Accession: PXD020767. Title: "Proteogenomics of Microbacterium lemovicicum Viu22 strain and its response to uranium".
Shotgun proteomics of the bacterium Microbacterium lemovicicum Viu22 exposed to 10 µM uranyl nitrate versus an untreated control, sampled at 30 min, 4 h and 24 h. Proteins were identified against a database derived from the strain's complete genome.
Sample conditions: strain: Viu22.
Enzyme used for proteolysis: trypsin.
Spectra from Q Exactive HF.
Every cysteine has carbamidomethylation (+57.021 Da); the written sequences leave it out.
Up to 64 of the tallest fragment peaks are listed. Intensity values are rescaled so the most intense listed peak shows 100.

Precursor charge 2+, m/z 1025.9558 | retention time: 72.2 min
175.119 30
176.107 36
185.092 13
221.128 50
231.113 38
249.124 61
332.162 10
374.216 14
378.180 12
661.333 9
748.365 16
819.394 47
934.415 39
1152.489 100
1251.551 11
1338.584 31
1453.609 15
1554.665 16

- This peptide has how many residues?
  19 amino acid residues.

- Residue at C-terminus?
  R = arginine.

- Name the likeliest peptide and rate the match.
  {"FTFTTDSVSMDASGTEQAR": "99%"}

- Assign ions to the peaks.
  175.12 (y1), 221.13 (a2), 231.11 (b2-18), 249.12 (b2), 374.22 (y3), 378.18 (b3-18), 661.33 (y6), 748.37 (y7), 819.39 (y8), 934.42 (y9), 1152.49 (y11), 1251.55 (y12), 1338.58 (y13), 1453.61 (y14), 1554.67 (y15)

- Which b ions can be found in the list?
  b2.

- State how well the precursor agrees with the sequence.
  Computed m/z 1025.9548, giving +1.0 ppm error.

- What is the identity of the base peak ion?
  Assignment for m/z 1152.489: y11, i.e. the last 11 residues (SMDASGTEQAR), charge 1+.